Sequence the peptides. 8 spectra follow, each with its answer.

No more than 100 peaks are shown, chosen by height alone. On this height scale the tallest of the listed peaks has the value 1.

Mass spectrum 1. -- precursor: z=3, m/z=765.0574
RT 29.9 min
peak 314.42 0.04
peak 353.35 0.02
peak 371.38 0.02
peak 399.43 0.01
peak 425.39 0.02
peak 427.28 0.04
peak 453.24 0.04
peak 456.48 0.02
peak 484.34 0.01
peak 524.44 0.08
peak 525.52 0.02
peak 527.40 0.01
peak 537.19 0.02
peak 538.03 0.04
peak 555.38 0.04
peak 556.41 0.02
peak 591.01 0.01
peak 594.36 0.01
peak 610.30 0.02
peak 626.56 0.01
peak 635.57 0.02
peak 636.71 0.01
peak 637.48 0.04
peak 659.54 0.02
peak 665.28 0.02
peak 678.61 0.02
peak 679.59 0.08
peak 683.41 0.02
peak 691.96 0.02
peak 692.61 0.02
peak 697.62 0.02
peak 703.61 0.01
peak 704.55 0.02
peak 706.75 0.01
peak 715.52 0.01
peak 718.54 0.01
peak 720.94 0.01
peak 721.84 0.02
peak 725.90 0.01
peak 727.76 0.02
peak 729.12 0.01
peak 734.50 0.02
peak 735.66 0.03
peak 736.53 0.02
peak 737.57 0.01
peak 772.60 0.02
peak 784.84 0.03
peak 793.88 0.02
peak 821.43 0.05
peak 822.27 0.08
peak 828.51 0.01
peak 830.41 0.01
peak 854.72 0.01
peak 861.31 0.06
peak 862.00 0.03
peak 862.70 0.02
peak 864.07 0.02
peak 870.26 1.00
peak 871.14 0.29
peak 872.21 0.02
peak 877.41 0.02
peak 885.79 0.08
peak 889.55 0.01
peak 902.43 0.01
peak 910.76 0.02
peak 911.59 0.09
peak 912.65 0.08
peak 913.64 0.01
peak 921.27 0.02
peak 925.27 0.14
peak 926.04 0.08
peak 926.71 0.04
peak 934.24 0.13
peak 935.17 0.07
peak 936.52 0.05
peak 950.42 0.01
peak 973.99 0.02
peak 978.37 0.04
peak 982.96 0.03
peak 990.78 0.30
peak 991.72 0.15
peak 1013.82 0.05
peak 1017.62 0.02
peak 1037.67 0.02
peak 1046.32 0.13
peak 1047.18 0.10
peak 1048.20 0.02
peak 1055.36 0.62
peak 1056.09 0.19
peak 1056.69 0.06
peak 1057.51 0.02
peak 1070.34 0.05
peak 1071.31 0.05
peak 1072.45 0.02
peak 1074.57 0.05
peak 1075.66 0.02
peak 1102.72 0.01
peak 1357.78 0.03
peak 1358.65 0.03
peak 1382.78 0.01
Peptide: AIELQPHFPDAYC[Carbamidomethyl]NLANALK[Label:13C(6)15N(2)] (0.99)
Modifications: carbamidomethylation on C13 and a heavy SILAC label on K20
Intensity explained: 59%
Measured neutral mass: 2292.150 Da
Order not fixed by the main ion series: A1-I2, H7-F8, P9-A11, C13-N14, N17-A18
Peak identities: 453.24 -> y4+ | 524.44 -> y5+ +A | 637.48 -> y6+ +L | 911.59 -> y8+ +C[Carbamidomethyl]N | 456.48 -> y8++ | 1074.57 -> y9+ +Y | 538.03 -> y9++ | 1357.78 -> y12+ +PDA | 679.59 -> y12++ | 821.43 -> y14++ +HF | 870.26 -> y15++ +P | 934.24 -> y16++ +Q | 990.78 -> y17++ +L | 1055.36 -> y18++ +E | 314.42 -> b3+ +AIE | 427.28 -> b4+ +L | 555.38 -> b5+ +Q | 936.52 -> b8+ +PHF | 691.96 -> b12++ | 1013.82 -> b18++ | 1070.34 -> b19++ +L | 734.50 -> y7-NH3+ | 1056.69 -> y9-H2O+ | 925.27 -> y16-H2O++ | 1046.32 -> y18-H2O++ | 525.52 -> y5+ isotope | 556.41 -> b5+ isotope | 1075.66 -> y9+ isotope | 1358.65 -> y12+ isotope

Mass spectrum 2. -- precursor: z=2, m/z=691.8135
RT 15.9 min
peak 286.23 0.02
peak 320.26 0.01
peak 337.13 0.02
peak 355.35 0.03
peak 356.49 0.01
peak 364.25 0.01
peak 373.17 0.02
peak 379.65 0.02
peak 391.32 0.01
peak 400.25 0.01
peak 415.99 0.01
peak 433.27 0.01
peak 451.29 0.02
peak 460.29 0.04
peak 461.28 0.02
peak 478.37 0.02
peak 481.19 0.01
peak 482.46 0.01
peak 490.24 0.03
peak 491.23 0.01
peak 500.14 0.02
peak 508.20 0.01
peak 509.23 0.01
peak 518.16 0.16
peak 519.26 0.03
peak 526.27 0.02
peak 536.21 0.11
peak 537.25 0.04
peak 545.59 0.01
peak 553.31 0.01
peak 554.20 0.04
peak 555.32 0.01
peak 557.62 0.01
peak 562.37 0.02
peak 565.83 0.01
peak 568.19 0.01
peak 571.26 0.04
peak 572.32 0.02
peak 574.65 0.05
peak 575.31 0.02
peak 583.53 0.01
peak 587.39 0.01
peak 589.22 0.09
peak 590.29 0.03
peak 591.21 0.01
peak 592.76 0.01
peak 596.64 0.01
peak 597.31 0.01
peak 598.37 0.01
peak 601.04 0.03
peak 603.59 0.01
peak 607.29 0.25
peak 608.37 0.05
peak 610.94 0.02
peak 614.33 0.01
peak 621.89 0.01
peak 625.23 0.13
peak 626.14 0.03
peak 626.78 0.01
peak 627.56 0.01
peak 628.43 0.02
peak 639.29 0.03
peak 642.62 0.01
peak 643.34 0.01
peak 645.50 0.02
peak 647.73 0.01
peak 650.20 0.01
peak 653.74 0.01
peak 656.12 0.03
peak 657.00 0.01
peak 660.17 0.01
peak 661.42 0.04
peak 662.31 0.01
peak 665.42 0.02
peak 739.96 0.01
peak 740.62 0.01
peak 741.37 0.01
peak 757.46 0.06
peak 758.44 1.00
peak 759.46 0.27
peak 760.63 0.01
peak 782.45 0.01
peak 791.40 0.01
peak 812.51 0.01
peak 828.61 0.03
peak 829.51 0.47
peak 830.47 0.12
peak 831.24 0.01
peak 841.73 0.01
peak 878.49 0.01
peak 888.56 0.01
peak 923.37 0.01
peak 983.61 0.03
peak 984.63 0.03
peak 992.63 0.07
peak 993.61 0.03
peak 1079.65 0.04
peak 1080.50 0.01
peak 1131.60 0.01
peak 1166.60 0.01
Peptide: ESSSYAPSNSTSR[Label:13C(6)15N(4)] (0.99)
Modifications: a heavy SILAC label on R13
Intensity explained: 64%
Measured neutral mass: 1381.612 Da
Order not fixed by the main ion series: E1-S3, S4-Y5, S8-N9, S10-R13
Peak identities: 460.29 -> y4+ | 661.42 -> y6+ +SN | 758.44 -> y7+ +P | 829.51 -> y8+ +A | 1079.65 -> y10+ +SY | 554.20 -> b5+ | 625.23 -> b6+ +A | 355.35 -> y3-H2O+ | 536.21 -> b5-H2O+ | 607.29 -> b6-H2O+ | 356.49 -> y3-H2O+ isotope | 461.28 -> y4+ isotope | 537.25 -> b5-H2O+ isotope | 555.32 -> b5+ isotope | 608.37 -> b6-H2O+ isotope | 626.14 -> b6+ isotope | 662.31 -> y6+ isotope | 759.46 -> y7+ isotope | 830.47 -> y8+ isotope | 1080.50 -> y10+ isotope

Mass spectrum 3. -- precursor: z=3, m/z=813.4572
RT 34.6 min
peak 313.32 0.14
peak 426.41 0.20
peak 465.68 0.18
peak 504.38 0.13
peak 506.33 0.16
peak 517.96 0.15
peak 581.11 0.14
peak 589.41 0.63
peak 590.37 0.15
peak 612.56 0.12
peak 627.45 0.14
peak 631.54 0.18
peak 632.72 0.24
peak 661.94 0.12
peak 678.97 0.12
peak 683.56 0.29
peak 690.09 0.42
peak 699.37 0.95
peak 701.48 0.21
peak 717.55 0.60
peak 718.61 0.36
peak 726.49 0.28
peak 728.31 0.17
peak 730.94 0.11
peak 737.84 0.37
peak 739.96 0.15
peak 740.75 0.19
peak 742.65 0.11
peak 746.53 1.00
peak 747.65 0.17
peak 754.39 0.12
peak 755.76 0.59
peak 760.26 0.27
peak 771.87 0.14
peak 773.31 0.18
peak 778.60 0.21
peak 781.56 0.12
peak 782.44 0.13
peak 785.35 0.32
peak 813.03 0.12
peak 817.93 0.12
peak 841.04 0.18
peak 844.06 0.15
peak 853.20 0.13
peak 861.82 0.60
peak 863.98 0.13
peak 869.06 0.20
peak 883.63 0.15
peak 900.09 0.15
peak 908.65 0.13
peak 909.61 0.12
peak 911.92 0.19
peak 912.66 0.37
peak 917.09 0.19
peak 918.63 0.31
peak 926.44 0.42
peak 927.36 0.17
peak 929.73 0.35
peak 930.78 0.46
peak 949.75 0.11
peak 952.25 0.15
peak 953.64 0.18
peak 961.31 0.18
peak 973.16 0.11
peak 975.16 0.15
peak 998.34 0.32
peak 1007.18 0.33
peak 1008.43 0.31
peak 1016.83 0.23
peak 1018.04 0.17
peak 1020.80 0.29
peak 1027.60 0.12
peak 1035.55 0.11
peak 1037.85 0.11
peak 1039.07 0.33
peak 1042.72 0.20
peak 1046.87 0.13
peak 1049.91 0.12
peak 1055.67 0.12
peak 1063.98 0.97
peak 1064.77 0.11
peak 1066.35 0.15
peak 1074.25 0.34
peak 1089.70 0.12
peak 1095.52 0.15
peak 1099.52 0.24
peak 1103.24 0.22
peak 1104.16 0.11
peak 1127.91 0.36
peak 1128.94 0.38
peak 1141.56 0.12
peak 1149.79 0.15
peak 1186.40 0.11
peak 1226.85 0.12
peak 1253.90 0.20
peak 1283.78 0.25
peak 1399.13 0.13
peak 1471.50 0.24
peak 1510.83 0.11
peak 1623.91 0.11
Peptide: GSPASSVSTLSHTAILIVQYLQR[Label:13C(6)15N(4)] (0.99)
Modifications: a heavy SILAC label on R23
Intensity explained: 34%
Measured neutral mass: 2437.350 Da
Order not fixed by the main ion series: G1-P3, A4-S8, T9-T13, I17-V18, L21-Q22
Peak identities: 426.41 -> y3+ +LQR[Label:13C(6)15N(4)] | 589.41 -> y4+ +Y | 717.55 -> y5+ +Q | 929.73 -> y7+ +IV | 1042.72 -> y8+ +L | 1226.85 -> y10+ +AI | 883.63 -> y15++ | 1099.52 -> y20++ | 1283.78 -> b14+ | 755.76 -> b16++ +IL | 861.82 -> b18++ +IV | 1007.18 -> b20++ +QY | 1127.91 -> b22++ +LQ | 690.09 -> b15-H2O++ | 998.34 -> b20-H2O++ | 313.32 -> y2+ or b4+ | 746.53 -> b16-H2O++ or a9+ | 1063.98 -> y19++ or b21++ | 590.37 -> y4+ isotope | 718.61 -> y5+ isotope

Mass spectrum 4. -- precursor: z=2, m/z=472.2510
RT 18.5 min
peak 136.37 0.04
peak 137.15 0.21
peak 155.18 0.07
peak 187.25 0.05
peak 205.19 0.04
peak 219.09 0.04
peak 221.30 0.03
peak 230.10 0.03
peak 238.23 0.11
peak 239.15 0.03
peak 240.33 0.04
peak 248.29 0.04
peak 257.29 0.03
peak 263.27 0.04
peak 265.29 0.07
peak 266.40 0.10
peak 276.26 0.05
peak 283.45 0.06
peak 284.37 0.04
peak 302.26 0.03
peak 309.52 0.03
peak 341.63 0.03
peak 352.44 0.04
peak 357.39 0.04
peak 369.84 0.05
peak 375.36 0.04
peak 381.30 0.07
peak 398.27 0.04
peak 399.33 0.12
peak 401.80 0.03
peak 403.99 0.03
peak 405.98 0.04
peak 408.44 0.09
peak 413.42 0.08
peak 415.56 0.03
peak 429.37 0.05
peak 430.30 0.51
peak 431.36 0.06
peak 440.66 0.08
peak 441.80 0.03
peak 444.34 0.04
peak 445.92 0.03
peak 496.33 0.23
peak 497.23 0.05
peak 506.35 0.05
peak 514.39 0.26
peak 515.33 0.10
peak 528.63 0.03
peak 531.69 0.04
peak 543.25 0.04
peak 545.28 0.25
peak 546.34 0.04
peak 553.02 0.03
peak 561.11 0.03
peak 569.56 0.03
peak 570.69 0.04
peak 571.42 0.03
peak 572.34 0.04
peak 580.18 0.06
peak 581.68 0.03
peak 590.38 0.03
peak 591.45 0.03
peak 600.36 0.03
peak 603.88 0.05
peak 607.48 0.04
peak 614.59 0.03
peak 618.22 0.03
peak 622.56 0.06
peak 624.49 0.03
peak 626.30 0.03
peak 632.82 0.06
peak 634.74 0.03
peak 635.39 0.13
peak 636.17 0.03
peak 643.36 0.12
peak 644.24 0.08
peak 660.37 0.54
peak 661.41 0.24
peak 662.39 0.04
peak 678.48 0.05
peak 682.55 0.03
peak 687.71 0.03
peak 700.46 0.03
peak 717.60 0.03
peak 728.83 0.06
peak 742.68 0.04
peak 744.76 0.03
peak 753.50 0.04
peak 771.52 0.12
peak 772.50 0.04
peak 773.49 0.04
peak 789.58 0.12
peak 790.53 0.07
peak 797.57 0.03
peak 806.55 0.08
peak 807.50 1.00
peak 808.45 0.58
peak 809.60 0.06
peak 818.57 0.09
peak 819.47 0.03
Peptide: K[Label:13C(6)15N(2)]FDDFQK[Label:13C(6)15N(2)] (0.99)
Modifications: a heavy SILAC label on K1 and a heavy SILAC label on K7
Intensity explained: 59%
Measured neutral mass: 942.487 Da
Order not fixed by the main ion series: none
Peak identities: 155.18 -> y1+ +K[Label:13C(6)15N(2)] | 430.30 -> y3+ +FQ | 545.28 -> y4+ +D | 660.37 -> y5+ +D | 807.50 -> y6+ +F | 399.33 -> b3+ +K[Label:13C(6)15N(2)]FD | 514.39 -> b4+ +D | 661.41 -> b5+ +F | 789.58 -> b6+ +Q | 137.15 -> y1-H2O+ | 265.29 -> y2-H2O+ | 413.42 -> y3-NH3+ | 381.30 -> b3-H2O+ | 496.33 -> b4-H2O+ | 771.52 -> b6-H2O+ | 266.40 -> b2-H2O+ or y2-NH3+ | 643.36 -> b5-H2O+ or y5-NH3+ | 431.36 -> y3+ isotope | 515.33 -> b4+ isotope | 546.34 -> y4+ isotope | 662.39 -> b5+ isotope | 808.45 -> y6+ isotope

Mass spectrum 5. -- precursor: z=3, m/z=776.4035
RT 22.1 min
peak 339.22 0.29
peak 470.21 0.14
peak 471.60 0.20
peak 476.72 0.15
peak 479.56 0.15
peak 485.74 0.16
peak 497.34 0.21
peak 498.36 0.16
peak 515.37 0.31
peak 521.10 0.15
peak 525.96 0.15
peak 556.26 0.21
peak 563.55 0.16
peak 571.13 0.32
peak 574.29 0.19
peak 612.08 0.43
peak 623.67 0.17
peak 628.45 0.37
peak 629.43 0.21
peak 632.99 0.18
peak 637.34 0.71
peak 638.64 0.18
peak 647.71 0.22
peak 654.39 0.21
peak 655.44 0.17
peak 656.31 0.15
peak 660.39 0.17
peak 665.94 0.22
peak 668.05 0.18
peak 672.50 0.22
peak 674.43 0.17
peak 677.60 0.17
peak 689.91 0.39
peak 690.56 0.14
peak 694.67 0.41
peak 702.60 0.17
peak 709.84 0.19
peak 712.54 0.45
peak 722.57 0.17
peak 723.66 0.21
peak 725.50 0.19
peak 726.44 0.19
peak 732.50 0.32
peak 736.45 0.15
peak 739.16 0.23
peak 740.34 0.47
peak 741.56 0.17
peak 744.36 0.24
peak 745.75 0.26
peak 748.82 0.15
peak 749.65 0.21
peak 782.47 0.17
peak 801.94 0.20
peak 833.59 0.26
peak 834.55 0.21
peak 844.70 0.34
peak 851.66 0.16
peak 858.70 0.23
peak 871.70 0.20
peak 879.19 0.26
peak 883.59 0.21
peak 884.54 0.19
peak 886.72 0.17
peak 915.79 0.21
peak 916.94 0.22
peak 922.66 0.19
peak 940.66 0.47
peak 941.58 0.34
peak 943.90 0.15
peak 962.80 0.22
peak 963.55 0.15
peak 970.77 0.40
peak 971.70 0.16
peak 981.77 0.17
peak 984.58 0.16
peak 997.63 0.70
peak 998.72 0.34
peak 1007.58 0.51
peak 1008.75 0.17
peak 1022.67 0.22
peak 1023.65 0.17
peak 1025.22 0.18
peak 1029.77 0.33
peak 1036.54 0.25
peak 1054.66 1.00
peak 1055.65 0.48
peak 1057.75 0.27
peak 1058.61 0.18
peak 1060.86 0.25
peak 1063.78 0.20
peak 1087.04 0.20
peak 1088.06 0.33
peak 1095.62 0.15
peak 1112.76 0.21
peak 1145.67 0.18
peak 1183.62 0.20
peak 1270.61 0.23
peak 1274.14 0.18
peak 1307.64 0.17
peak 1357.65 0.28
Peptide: R[Label:13C(6)15N(4)]K[Label:13C(6)15N(2)]PDLENVSSEGGGGTLDNLDK[Label:13C(6)15N(2)] (0.99)
Modifications: a heavy SILAC label on R1, a heavy SILAC label on K2 and a heavy SILAC label on K22
Intensity explained: 35%
Measured neutral mass: 2326.189 Da
Order not fixed by the main ion series: R1-D4, E6-N7, G15-T16, N19-L20, D21-K22
Peak identities: 497.34 -> y4+ | 725.50 -> y6+ +LD | 883.59 -> y8+ +GT | 940.66 -> y9+ +G | 997.63 -> y10+ +G | 1054.66 -> y11+ +G | 1183.62 -> y12+ +E | 1270.61 -> y13+ +S | 1357.65 -> y14+ +S | 515.37 -> b4+ | 628.45 -> b5+ +L | 871.70 -> b7+ +EN | 970.77 -> b8+ +V | 1057.75 -> b9+ +S | 637.34 -> b11++ +SE | 665.94 -> b12++ +G | 694.67 -> b13++ +G | 801.94 -> b16++ +GGT | 858.70 -> b17++ +L | 1029.77 -> b20++ +DNL | 941.58 -> y9+ isotope | 971.70 -> b8+ isotope | 998.72 -> y10+ isotope | 1055.65 -> y11+ isotope | 1058.61 -> b9+ isotope

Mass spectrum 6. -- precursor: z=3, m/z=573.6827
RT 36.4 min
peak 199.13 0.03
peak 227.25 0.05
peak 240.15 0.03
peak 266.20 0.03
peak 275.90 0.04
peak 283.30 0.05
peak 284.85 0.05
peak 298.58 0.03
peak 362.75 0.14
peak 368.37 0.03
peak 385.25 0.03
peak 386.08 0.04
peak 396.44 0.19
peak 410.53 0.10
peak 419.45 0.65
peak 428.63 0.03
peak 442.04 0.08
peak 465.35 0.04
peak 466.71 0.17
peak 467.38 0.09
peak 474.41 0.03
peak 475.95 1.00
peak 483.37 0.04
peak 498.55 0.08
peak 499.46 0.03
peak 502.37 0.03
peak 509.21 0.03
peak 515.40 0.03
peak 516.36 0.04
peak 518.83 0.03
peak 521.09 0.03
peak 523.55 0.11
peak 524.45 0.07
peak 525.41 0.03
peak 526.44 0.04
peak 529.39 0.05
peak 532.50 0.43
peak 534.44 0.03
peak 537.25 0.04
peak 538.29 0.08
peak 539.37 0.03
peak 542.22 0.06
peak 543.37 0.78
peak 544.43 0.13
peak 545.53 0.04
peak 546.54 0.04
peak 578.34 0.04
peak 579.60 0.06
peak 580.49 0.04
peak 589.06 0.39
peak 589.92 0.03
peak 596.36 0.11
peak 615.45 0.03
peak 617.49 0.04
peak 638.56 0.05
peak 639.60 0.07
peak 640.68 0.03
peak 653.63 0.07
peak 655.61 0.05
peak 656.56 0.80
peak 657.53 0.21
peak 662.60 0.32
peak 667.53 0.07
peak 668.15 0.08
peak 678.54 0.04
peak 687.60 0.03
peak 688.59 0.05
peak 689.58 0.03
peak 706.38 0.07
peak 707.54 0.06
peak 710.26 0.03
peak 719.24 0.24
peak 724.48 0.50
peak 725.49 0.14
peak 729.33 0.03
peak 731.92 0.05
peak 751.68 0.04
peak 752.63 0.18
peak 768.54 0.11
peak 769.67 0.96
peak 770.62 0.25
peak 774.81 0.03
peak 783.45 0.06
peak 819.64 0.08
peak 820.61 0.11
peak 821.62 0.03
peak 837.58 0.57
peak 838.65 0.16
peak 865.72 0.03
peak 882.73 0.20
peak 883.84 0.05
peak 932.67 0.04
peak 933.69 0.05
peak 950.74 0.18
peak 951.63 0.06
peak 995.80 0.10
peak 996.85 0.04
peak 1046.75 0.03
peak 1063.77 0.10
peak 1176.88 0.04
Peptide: QQEPIQILLIFLQK[Label:13C(6)15N(2)] (0.99)
Modifications: a heavy SILAC label on K14
Intensity explained: 76%
Measured neutral mass: 1718.026 Da
Order not fixed by the main ion series: Q1-E3, Q13-K14
Peak identities: 283.30 -> y2+ +QK[Label:13C(6)15N(2)] | 396.44 -> y3+ +L | 543.37 -> y4+ +F | 656.56 -> y5+ +I | 769.67 -> y6+ +L | 882.73 -> y7+ +L | 442.04 -> y7++ | 995.80 -> y8+ +I | 498.55 -> y8++ | 667.53 -> y11++ +PIQ | 483.37 -> b4+ | 596.36 -> b5+ +I | 724.48 -> b6+ +Q | 837.58 -> b7+ +I | 419.45 -> b7++ | 950.74 -> b8+ +L | 475.95 -> b8++ | 1063.77 -> b9+ +L | 532.50 -> b9++ | 1176.88 -> b10+ +I | 589.06 -> b10++ | 662.60 -> b11++ +F | 719.24 -> b12++ +L | 526.44 -> y4-NH3+ | 638.56 -> y5-H2O+ | 752.63 -> y6-NH3+ | 465.35 -> b4-H2O+ | 410.53 -> b7-H2O++ | 932.67 -> b8-H2O+ | 523.55 -> b9-H2O++ | 544.43 -> y4+ isotope | 657.53 -> y5+ isotope | 725.49 -> b6+ isotope | 770.62 -> y6+ isotope | 838.65 -> b7+ isotope | 883.84 -> y7+ isotope | 951.63 -> b8+ isotope | 996.85 -> y8+ isotope

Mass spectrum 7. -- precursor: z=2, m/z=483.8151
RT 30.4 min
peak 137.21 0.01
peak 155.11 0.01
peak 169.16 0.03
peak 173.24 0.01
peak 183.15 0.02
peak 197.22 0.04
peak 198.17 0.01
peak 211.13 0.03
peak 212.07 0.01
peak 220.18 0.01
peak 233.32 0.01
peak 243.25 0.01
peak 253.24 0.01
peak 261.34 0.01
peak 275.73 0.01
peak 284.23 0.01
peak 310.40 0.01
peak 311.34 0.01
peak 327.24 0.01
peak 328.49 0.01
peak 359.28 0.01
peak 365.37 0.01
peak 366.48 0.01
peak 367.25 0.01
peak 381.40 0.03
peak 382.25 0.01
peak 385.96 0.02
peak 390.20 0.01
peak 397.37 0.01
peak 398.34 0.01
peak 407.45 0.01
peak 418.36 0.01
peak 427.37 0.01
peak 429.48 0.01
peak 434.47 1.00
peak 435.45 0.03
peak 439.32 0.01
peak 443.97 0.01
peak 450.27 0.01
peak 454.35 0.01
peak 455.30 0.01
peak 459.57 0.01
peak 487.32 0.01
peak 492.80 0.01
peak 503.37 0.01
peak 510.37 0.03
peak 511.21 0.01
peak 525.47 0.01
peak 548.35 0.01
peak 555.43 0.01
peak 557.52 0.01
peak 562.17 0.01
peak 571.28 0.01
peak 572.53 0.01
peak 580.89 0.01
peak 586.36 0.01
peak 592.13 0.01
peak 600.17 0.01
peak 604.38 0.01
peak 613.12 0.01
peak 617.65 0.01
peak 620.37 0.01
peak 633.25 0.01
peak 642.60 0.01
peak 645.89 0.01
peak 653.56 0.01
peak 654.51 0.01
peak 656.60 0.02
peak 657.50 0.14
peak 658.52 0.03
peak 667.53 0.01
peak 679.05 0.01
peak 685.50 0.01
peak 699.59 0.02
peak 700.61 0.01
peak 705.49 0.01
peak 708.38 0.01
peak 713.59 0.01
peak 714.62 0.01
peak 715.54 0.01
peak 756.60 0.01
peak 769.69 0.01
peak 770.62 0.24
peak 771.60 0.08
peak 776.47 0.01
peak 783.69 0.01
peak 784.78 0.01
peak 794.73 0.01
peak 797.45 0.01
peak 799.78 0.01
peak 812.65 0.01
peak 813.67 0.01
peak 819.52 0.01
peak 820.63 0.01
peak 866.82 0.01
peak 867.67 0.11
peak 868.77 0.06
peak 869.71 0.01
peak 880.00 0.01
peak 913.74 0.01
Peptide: VPLFEILK[Label:13C(6)15N(2)] (0.99)
Modifications: a heavy SILAC label on K8
Intensity explained: 77%
Measured neutral mass: 965.616 Da
Order not fixed by the main ion series: I6-K8
Peak identities: 381.40 -> y3+ +ILK[Label:13C(6)15N(2)] | 510.37 -> y4+ +E | 657.50 -> y5+ +F | 770.62 -> y6+ +L | 867.67 -> y7+ +P | 434.47 -> y7++ | 197.22 -> b2+ +VP | 169.16 -> a2+ | 382.25 -> y3+ isotope | 511.21 -> y4+ isotope | 658.52 -> y5+ isotope | 771.60 -> y6+ isotope | 868.77 -> y7+ isotope

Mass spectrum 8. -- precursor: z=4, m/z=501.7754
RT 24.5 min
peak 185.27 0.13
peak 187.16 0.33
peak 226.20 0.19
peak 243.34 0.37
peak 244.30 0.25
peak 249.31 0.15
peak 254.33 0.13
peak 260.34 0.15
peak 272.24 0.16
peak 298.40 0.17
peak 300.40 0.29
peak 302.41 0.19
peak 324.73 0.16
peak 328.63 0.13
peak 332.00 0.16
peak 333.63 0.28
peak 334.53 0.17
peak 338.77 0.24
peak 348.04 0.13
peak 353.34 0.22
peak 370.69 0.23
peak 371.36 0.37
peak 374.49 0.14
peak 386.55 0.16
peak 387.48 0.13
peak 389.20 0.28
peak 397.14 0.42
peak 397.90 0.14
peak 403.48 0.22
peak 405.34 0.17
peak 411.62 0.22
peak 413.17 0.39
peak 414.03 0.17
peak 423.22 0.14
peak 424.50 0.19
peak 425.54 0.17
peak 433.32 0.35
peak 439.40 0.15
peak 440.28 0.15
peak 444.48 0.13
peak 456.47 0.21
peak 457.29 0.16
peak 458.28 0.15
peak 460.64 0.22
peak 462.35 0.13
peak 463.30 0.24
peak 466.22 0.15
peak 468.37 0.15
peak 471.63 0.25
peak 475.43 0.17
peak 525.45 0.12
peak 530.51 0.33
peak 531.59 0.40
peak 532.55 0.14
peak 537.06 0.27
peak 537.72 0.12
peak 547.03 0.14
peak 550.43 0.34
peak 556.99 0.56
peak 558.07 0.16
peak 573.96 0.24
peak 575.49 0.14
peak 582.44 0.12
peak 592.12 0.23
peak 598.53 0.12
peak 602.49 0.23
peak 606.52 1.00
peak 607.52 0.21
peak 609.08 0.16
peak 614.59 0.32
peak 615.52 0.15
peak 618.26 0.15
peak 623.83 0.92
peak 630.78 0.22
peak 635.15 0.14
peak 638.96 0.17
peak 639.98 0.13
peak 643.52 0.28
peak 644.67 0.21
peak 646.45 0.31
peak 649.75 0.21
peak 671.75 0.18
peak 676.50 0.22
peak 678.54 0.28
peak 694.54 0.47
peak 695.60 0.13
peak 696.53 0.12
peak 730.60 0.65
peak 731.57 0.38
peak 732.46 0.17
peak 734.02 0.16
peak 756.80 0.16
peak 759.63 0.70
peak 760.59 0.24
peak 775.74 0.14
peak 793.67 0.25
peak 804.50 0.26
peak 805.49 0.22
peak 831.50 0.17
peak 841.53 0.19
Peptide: K[Label:13C(6)15N(2)]FIC[Carbamidomethyl]HVVGITYQHIDR[Label:13C(6)15N(4)] (0.99)
Modifications: a heavy SILAC label on K1, carbamidomethylation on C4 and a heavy SILAC label on R16
Intensity explained: 21%
Measured neutral mass: 2003.072 Da
Order not fixed by the main ion series: K1-I3, C4-H5, I9-T10
Peak identities: 185.27 -> y1+ +R[Label:13C(6)15N(4)] | 300.40 -> y2+ +D | 413.17 -> y3+ +I | 550.43 -> y4+ +H | 678.54 -> y5+ +Q | 841.53 -> y6+ +Y | 556.99 -> y9++ +GIT | 606.52 -> y10++ +V | 804.50 -> y13++ +C[Carbamidomethyl]HV | 694.54 -> b5+ | 793.67 -> b6+ +V | 475.43 -> b8++ +VG | 582.44 -> b10++ +IT | 531.59 -> b13+++ or b9++ | 695.60 -> b5+ isotope

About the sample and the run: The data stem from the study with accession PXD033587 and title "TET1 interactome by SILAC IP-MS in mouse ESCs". Material from Mus musculus was analysed. The study asks whether TET1 has catalytic activity-independent functions at bivalent genes in mouse embryonic stem cells by mapping its protein interactome. FLAG-tagged TET1 immunoprecipitates were compared with empty-vector immunoprecipitates by SILAC, in two label-swapped biological replicates. Experimental condition: material: embryonic stem cells; silac mix: empty vector IP (light) vs Tet1 FLAG IP (heavy). Peptides were generated by digestion with trypsin. Mass spectrometer LTQ Orbitrap Velos, fragmentation CID. Low-resolution MS/MS; allow 0.5 m/z on fragment masses.